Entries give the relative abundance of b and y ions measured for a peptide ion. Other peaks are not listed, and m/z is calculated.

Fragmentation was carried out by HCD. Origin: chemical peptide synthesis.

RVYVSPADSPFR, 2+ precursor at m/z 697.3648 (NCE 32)
175.119 18 = y1
256.177 2 = b2
322.187 1 = y2
419.240 6 = y3
444.732 1 = b8++
506.272 100 = y4
518.309 3 = b4
605.341 7 = b5
619.314 1 = y11++
621.299 2 = y5
773.430 4 = b7
789.389 8 = y7
876.421 8 = y8
888.457 81 = b8
975.489 16 = y9
1138.553 8 = y10
1219.611 4 = b11
1237.621 8 = y11

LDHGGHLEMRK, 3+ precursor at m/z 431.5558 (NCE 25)
147.113 2 = y1
217.631 1 = y3++
229.118 17 = b2
282.152 1 = y4++
303.214 1 = y2
309.143 22 = b6++
338.694 30 = y5++
365.685 13 = b7++
366.177 15 = b3
423.199 2 = b4
430.206 9 = b8++
434.254 20 = y3
435.734 5 = y7++
464.245 57 = y8++
480.220 2 = b5
532.775 100 = y9++
563.297 34 = y4
573.777 6 = b10++
590.288 66 = y10++
617.279 22 = b6
676.381 15 = y5
730.363 1 = b7
813.440 1 = y6
859.406 1 = b8
870.461 2 = y7
927.483 4 = y8

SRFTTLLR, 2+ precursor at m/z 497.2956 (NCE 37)
175.119 100 = y1
244.140 16 = b2
288.203 8 = y2
391.209 2 = b3
401.287 7 = y3
453.780 6 = y7++
492.257 4 = b4
502.335 23 = y4
593.304 32 = b5
603.382 46 = y5
706.388 57 = b6
750.451 84 = y6
819.472 21 = b7

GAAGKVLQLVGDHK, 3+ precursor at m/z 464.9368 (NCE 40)
129.066 67 = b2
147.113 29 = y1
200.103 9 = b3
257.124 3 = b4
278.148 6 = y5++
284.172 100 = y2
385.219 14 = b5
399.199 8 = y3
456.220 61 = y4
484.288 24 = b6
555.289 49 = y5
597.372 43 = b7
668.373 32 = y6
725.430 18 = b8
796.431 8 = y7
838.515 3 = b9
909.515 20 = y8
1008.584 9 = y9

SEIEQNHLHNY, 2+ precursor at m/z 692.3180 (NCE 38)
182.081 6 = y1
217.082 100 = b2
296.124 11 = y2
330.166 11 = b3
419.688 1 = b7++
433.183 36 = y3
459.209 4 = b4
476.230 9 = b8++
527.739 1 = y8++
546.267 7 = y4
587.267 4 = b5
683.326 7 = y5
701.310 2 = b6
797.369 7 = y6
838.369 8 = b7
925.427 3 = y7
951.453 4 = b8
1054.470 8 = y8
1088.512 1 = b9
1167.554 3 = y9

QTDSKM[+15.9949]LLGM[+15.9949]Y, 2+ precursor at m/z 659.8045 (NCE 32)
182.081 100 = y1
230.114 37 = b2
329.117 90 = y2
345.140 13 = b3
386.138 69 = y3
487.738 15 = y8++
499.222 28 = y4
560.267 19 = b5
569.268 9 = b10++
612.306 10 = y5
707.303 7 = b6
820.387 11 = b7
933.471 11 = b8
974.469 30 = y8
990.492 15 = b9
1089.495 18 = y9
1190.543 8 = y10

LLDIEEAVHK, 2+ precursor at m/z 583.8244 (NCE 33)
147.113 9 = y1
227.175 33 = b2
284.172 34 = y2
342.202 43 = b3
383.240 7 = y3
413.227 4 = y7++
454.277 9 = y4
455.286 3 = b4
470.740 11 = y8++
527.282 13 = y9++
583.320 20 = y5
584.329 12 = b5
712.362 39 = y6
713.372 10 = b6
784.409 1 = b7
825.446 22 = y7
940.473 100 = y8
1020.536 1 = b9
1053.557 13 = y9

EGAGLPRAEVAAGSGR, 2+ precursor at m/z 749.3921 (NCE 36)
175.119 33 = y1
187.071 9 = b2
232.140 3 = y2
258.108 4 = b3
315.130 26 = b4
319.172 2 = y3
376.194 9 = y4
428.214 10 = b5
447.231 12 = y5
518.268 23 = y6
535.789 31 = y11++
592.331 4 = y12++
617.337 32 = y7
620.841 8 = y13++
681.368 3 = b7
684.871 100 = y15++
746.379 19 = y8
752.405 8 = b8
817.416 37 = y9
881.448 23 = b9
980.516 12 = b10
1051.553 18 = b11
1122.590 14 = b12
1179.612 11 = b13
1266.644 9 = b14
1323.665 11 = b15

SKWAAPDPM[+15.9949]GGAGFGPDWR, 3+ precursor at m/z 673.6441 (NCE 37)
175.119 17 = y1
216.134 12 = b2
287.143 3 = y4++
361.198 100 = y2
378.687 1 = b7++
402.214 8 = b3
473.251 12 = b4
476.225 3 = y3
544.288 19 = b5
573.278 8 = y4
630.299 29 = y5
632.282 7 = y12++
756.367 17 = b7
777.368 9 = y6
834.389 28 = y7
905.426 10 = y8
962.448 7 = y9
1019.469 29 = y10
1166.505 2 = y11

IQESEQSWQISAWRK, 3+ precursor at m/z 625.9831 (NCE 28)
147.113 9 = y1
242.150 43 = b2
303.214 4 = y2
324.185 2 = y5++
371.193 4 = b3
380.727 5 = y6++
489.293 4 = y3
537.796 5 = y8++
560.330 5 = y4
581.312 8 = y9++
645.341 11 = y10++
647.362 27 = y5
709.862 9 = y11++
715.326 3 = b6
753.378 33 = y12++
760.446 16 = y6
802.358 3 = b7
817.900 100 = y13++
865.418 4 = b14++
881.929 30 = y14++
888.505 14 = y7
988.437 3 = b8
1074.584 5 = y8
1161.616 6 = y9
1289.675 2 = y10